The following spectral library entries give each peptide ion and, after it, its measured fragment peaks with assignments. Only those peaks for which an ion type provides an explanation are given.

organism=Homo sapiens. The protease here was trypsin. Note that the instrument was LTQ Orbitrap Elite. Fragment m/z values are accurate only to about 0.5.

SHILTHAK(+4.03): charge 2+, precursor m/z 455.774
1) {222.30, 3} y2
2) {225.01, 8} b2
3) {446.74, 100} p-H2O^2+
4) {552.33, 4} b5
5) {573.44, 8} y5
6) {686.49, 11} y6
7) {760.49, 2} b7
Probability correct: 99%

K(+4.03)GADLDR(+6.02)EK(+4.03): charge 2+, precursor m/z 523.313
1) {359.20, 2} b4-NH3
2) {376.30, 8} b4
3) {428.85, 4} y7^2+
4) {442.26, 8} y3
5) {448.50, 8} b8^2+ or y8-H2O^2+
6) {457.63, 74} y8^2+
7) {514.53, 100} p-H2O^2+
8) {557.40, 3} y4
9) {604.23, 6} b6
10) {652.38, 3} y5-H2O
11) {670.41, 11} y5
12) {671.44, 5} y5 M+1
13) {856.40, 2} y7
14) {913.52, 15} y8
15) {914.65, 7} y8 M+1
Probability correct: 99%

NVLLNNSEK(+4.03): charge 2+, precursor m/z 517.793
1) {186.01, 24} a2
2) {197.00, 1} b2-NH3
3) {214.01, 22} b2
4) {299.11, 2} a3
5) {327.15, 21} b3
6) {411.24, 4} y7^2+
7) {440.22, 9} b4
8) {508.81, 64} p-H2O^2+
9) {595.25, 20} y5
10) {708.36, 37} y6
11) {709.35, 5} y6 M+1
12) {804.44, 2} y7-NH3
13) {805.37, 2} y7-NH3 M+1
14) {821.47, 100} y7
15) {822.43, 6} y7 M+1
16) {867.38, 2} b8-NH3
17) {884.42, 2} b8
Probability correct: 98%

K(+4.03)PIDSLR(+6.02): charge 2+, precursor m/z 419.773
1) {353.64, 18} y6^2+
2) {411.09, 100} p-H2O^2+
3) {458.27, 3} b4
4) {609.38, 7} y5
5) {610.51, 3} y5 M+1
6) {706.39, 35} y6
7) {707.37, 10} y6 M+1
Probability correct: 98%